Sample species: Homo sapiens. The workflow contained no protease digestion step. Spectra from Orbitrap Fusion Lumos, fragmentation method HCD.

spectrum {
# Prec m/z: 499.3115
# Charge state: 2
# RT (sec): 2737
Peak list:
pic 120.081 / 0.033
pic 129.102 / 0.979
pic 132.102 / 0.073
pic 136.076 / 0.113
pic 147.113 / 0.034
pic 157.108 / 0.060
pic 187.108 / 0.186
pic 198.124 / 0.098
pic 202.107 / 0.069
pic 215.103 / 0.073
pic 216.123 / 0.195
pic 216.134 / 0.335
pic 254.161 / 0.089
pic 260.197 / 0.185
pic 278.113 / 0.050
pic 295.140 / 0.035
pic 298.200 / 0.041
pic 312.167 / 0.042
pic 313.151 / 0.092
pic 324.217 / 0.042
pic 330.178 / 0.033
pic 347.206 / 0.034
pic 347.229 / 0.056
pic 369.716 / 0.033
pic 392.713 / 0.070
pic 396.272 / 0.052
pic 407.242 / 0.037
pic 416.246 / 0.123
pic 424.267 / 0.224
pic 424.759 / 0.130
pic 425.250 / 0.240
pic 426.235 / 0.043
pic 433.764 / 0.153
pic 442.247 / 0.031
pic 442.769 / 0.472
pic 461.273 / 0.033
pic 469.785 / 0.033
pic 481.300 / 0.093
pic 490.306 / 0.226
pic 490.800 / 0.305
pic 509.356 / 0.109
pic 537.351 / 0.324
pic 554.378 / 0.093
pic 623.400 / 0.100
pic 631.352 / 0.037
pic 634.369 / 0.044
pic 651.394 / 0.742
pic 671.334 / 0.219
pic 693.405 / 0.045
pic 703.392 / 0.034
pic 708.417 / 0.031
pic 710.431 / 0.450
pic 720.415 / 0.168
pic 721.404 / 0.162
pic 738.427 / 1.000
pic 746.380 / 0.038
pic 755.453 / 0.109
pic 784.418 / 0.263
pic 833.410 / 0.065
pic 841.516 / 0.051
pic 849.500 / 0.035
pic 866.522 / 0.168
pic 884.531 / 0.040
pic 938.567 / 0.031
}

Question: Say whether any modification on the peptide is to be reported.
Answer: No modification to report.

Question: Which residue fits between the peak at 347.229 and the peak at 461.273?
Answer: Taking the difference yields 114.044, in agreement with asparagine (N), residue mass 114.043.

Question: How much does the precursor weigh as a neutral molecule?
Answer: (m/z − 1.00728) × 2 = 996.608 Da.

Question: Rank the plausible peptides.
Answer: RPGLLNSKL (99%)

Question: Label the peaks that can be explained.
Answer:
  738.427 b7
  651.394 b6
  710.431 a7
  216.134 internal SK
  537.351 b5
  490.800 prec-NH3²⁺
  425.250 b8-NH3²⁺
  490.306 prec-H2O²⁺
  424.267 b4
  260.197 y2
  720.415 b7-H2O
  866.522 b8
  721.404 b7-NH3
  433.764 b8²⁺
  424.759 b8-H2O²⁺
  509.356 a5
  623.400 a6
  198.124 internal SK-H2O
  254.161 b2
  132.102 y1
  347.229 y3
  396.272 a4
  841.516 y8
  634.369 b6-NH3
  312.167 internal NSK-H2O
  407.242 b4-NH3
  849.500 b8-NH3
  369.716 b7²⁺
  330.178 internal NSK
  461.273 y4

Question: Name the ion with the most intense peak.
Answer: That peak, m/z 738.427, is b7: the first 7 residues (RPGLLNS), charge 1+.

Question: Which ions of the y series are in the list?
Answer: y1, y2, y3, y4 and y8.

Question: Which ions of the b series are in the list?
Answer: b2, b4, b5, b6, b7 and b8.